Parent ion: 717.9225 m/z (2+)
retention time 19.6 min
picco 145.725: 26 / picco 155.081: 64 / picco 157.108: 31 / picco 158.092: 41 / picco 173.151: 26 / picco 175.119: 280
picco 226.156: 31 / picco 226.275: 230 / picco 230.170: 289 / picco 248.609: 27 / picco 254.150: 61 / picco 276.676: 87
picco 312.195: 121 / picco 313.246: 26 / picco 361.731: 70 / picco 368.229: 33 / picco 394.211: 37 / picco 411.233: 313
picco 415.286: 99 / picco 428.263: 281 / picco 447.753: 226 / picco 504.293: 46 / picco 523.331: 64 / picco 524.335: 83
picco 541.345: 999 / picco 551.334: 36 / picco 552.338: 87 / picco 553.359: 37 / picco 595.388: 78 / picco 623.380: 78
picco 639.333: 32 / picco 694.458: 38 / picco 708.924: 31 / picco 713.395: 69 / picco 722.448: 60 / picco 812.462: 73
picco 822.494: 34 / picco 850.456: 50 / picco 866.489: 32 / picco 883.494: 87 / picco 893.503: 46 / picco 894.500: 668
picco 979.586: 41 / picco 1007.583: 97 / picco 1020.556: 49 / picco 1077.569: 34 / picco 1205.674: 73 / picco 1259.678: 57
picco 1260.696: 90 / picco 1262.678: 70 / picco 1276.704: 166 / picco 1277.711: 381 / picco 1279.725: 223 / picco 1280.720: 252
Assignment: (tmt)-KGHAVGDIPGVR
Match confidence: 90%
Next best: none found
Formula: C60[13C]4H108N19[15N]O17 | Monoisotopic mass: 1433.8306 Da | Cleavages seen: 8 of 11
Identified fragments:
  155.08 internal PG
  157.11 y1-H2O
  158.09 y1-NH3
  175.12 y1
  230.17 tag ion
  254.15 internal PGV
  411.23 y4-NH3
  415.29 b2
  428.26 y4
  447.75 b7++
  504.29 b8++
  541.35 y5
  552.34 b3
  595.39 a4
  623.38 b4
  694.46 a5
  708.92 parent-H2O++
  713.40 y7
  722.45 b5
  812.46 y8
  883.49 y9
  894.50 b7
  979.59 a8
  1007.58 b8
  1020.56 y10
  1077.57 y11

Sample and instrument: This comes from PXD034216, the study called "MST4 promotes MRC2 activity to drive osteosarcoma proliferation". organism=Homo sapiens. Recorded for this sample: strain: SaOS-2; material: osteosarcoma cells; tmt mix: MST4 overexpression and empty vector control, three replicates each. Proteolysis was carried out with trypsin. The spectra come from Orbitrap Fusion, and fragmentation was by HCD.